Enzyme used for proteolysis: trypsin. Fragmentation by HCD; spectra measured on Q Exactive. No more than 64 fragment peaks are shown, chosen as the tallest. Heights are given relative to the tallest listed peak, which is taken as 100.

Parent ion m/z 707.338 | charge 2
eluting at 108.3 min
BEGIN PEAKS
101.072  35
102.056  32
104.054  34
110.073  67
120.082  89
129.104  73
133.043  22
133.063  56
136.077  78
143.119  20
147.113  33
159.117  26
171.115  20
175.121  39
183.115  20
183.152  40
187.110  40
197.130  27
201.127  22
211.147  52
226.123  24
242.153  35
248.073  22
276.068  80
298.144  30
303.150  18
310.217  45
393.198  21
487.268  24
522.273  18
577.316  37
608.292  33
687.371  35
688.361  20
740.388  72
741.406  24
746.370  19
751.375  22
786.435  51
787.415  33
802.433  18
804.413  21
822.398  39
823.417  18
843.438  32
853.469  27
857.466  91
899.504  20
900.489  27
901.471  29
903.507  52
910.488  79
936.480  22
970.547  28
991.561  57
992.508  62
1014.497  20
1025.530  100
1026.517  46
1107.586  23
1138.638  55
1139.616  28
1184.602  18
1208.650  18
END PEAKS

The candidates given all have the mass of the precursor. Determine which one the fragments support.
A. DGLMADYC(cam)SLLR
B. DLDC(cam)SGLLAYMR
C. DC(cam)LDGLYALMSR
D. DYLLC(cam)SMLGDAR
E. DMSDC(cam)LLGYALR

Chosen: C (DC(cam)LDGLYALMSR). Matched fragment ions of the b and y series: 1 for A, 2 for B, 7 for C, 1 for D and 1 for E.

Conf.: secure
Interpreted peaks: {"175.121": "y1", "393.198": "y3", "577.316": "y5", "740.388": "y6", "853.469": "y7", "910.488": "y8", "1025.530": "y9", "276.068": "b2", "248.073": "a2", "104.054": "immonium M", "133.043": "immonium C(cam)", "136.077": "immonium Y"}